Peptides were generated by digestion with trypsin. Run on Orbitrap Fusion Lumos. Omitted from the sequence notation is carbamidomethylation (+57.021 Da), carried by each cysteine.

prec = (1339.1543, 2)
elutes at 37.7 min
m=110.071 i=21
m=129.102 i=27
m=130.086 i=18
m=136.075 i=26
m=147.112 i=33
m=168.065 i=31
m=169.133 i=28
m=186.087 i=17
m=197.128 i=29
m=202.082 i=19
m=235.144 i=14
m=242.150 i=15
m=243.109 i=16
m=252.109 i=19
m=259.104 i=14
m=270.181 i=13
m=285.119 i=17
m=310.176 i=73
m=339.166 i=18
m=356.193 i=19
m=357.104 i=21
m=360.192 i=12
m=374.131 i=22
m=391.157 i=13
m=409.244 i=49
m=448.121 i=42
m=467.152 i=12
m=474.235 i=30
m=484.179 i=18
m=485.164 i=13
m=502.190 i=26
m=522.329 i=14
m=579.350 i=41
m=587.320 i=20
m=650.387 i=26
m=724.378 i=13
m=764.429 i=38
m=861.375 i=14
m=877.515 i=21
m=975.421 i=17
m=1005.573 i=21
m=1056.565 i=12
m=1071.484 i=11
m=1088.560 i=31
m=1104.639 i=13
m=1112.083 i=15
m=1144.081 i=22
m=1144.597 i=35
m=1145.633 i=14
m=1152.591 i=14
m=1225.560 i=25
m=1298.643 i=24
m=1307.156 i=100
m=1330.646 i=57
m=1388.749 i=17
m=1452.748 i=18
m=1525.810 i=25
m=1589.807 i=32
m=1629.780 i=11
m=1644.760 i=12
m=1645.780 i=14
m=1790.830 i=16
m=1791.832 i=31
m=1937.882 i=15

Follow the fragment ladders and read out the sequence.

Neutral mass 2676.294 Da (precursor m/z 1339.1543, 2+).

With water plus a proton (19.018) as the starting point, the y ladder from the C-terminus reads:
y1 147.112: +128.094 = K
y2 310.176: +163.064 = Y
y3 409.244: +99.068 = V
y4 522.329: +113.085 = L/I
y5 579.350: +57.021 = G
y6 650.387: +71.037 = A
y7 764.429: +114.042 = N
y8 877.515: +113.086 = L/I
y9 1005.573: +128.058 = Q
y10 1104.639: +99.066 = V
y? 1452.748: +348.109 = a gap (residues unknown)
y? 1589.807: +137.059 = H
Remainder from the last y ion to MH+: 1087.49 = a gap (residues unknown)

In the b series, reading runs from the N-terminus and begins at a proton (1.007):
b2 202.082: +201.075 = a gap consistent with N + S
b3 259.104: +57.022 = G
b4 374.131: +115.027 = D
b5 502.190: +128.059 = Q
b? 861.375: +359.185 = a gap (residues unknown)
b? 975.421: +114.046 = N
b? 1225.560: +250.139 = a gap consistent with H + L/I

The complement of y 1589.807 lies 113.08 from b 975.421: L/I

These steps get as far as <201.075>GDQ<359.185>NLH<348.109>VQLNAGLVYK, leaving the gaps open. L = Leu or Ile.

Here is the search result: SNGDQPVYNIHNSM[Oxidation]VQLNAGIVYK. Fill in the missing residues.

- SN: calculated 201.075, observed 201.075
- PVY: calculated 359.185, observed 359.185
- NSM[Oxidation]: calculated 348.110, observed 348.109
Peptide mass: 2676.297 Da (calculated).

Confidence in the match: very strong, 99%
Peaks accounted for:
1307.156,p-CH4SO²⁺
310.176,y2
1330.646,p-NH3²⁺
409.244,y3
579.350,y5
764.429,y7
147.112,y1
1589.807,y14
1088.560,y19²⁺
474.235,internal-PVYN
197.128,internal-PV
169.133,internal-PV-CO
129.102,y1-H2O
136.075,immonium Y
502.190,b5
650.387,y6
1525.810,y14-CH4SO
1225.560,b11
1144.081,y20-NH3²⁺
374.131,b4
357.104,b4-NH3
110.071,immonium H
1005.573,y9
877.515,y8
587.320,internal-PVYNI
356.193,internal-QLN
202.082,b2
252.109,internal-HN
130.086,y1-NH3
1452.748,y13
484.179,b5-H2O
975.421,b9
1388.749,y13-CH4SO
186.087,internal-NA
243.109,internal-NAG
242.150,internal-QL
1152.591,y20²⁺
522.329,y4
861.375,b8
259.104,b3
724.378,internal-PVYNIH
1104.639,y10
485.164,b5-NH3
270.181,internal-GIV
360.192,internal-PVY
1056.565,y19-CH4SO²⁺
1071.484,b10-NH3